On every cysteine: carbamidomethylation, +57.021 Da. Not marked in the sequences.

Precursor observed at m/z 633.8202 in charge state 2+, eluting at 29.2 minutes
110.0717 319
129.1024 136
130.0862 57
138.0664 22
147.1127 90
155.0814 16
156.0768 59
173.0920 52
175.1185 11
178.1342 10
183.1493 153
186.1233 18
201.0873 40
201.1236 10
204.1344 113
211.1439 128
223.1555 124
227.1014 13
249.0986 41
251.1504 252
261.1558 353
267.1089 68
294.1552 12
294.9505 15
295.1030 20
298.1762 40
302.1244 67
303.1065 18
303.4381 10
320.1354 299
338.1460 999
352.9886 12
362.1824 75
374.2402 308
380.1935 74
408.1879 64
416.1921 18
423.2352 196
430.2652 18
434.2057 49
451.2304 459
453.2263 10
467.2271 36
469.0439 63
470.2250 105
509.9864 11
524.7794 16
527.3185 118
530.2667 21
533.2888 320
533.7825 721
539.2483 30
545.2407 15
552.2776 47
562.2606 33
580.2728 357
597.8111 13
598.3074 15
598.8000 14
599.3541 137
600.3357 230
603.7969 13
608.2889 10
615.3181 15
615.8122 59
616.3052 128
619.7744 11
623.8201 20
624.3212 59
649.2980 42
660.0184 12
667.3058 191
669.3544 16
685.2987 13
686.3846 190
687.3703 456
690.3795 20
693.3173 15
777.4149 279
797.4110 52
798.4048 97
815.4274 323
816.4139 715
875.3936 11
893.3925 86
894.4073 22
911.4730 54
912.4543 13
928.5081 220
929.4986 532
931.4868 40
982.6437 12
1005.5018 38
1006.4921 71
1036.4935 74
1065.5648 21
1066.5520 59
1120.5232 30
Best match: AEHLESPQ(+0.98)LGGK - 0.99
Modified residues: deamidation on Q8 | Chemical formula: C54H87N15O20 | Calculated mass: 1265.6252 Da | Error: +0.5 ppm | Cleavages seen: 10 of 11 | Species: Homo sapiens
Peak assignments: 110.0717: imm. H; 129.1024: y(1)-H2O; 130.0862: y(1)-NH3; 147.1127: y(1); 173.0920: a(2); 186.1233: y(2)-H2O; 201.0873: b(2); 204.1344: y(2); 223.1555: HL-CO internal; 227.1014: PQ(+0.98) internal; 249.0986: EH-H2O internal; 251.1504: HL internal; 261.1558: y(3); 267.1089: EH internal; 320.1354: b(3)-H2O; 338.1460: b(3); 362.1824: EHL-H2O internal; 374.2402: y(4); 380.1935: EHL internal; 423.2352: a(4); 451.2304: b(4); 467.2271: HLES internal; 524.7794: y(10)-H2O++; 533.7825: y(10)++; 552.2776: a(5); 562.2606: b(5)-H2O; 580.2728: b(5); 598.3074: y(11)++; 600.3357: y(6); 649.2980: b(6)-H2O; 667.3058: b(6); 669.3544: y(7)-H2O; 687.3703: y(7); 798.4048: y(8)-H2O; 816.4139: y(8); 875.3936: b(8)-H2O; 893.3925: b(8); 929.4986: y(9); 1006.4921: b(9); 1066.5520: y(10); 1120.5232: b(11)

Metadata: The sample was taken from Homo sapiens. Enzyme used for proteolysis: trypsin. Ion dissociation was performed by HCD.